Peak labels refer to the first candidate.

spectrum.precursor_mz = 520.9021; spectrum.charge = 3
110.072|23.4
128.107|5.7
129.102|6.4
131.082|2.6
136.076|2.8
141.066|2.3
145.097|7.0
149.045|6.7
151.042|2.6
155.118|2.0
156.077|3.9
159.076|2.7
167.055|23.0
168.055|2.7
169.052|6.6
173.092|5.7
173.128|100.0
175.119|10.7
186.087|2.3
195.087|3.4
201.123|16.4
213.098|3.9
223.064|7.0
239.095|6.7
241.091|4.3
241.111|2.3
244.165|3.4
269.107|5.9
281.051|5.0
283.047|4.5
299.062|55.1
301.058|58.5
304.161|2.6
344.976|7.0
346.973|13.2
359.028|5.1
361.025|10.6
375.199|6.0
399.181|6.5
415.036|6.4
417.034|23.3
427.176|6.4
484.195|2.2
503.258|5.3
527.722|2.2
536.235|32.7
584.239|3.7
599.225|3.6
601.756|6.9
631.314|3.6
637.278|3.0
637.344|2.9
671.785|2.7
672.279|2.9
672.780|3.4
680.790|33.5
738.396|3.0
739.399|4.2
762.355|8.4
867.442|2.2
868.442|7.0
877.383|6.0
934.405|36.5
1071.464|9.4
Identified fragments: 175.119 y1 | 304.161 y2 | 375.199 y3 | 503.258 y4 | 631.314 y5 | 762.355 y6 | 877.383 y7 | 934.405 y8 | 1071.464 y9 | 536.235 y9 2+ | 601.756 y10 2+ | 637.278 y11 2+ | 680.790 y12 2+ | 201.123 b2 | 527.722 y9-NH3 2+ | 671.785 y12-H2O 2+ | 672.279 y12-NH3 2+ | 173.128 a2 | 131.082 int. SA-CO | 141.066 int. SA-H2O | 159.076 int. SA | 195.087 int. HG | 241.111 int. MH-CO | 269.107 int. MH | 427.176 int. SAMH | 110.072 H immonium | 672.780 y12-NH3 2+ 13C
Call: TVSAMHGDMQQAER, probability 0.99
Molecular formula: C61H101N21O23S2
Error: +1.5 ppm
Backbone bonds with an ion: 12 of 13
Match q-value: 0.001
Protein match: ATP-dependent RNA helicase eIF4A (A0A0F7SUW9)
Protein's organism: Phaffia rhodozyma
Specificity: one end was not made by the enzyme

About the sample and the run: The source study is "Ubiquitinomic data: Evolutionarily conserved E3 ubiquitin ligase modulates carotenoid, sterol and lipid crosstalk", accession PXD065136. The biological material was derived from Phaffia rhodozyma. The sample: strain: CBS 6938; genotype: wild type; material: cells; time: 12 h culture; extract: K-ε-GG ubiquitin remnant peptide enrichment. Digest: trypsin. Mass spectrometer Q Exactive HF-X, fragmentation HCD.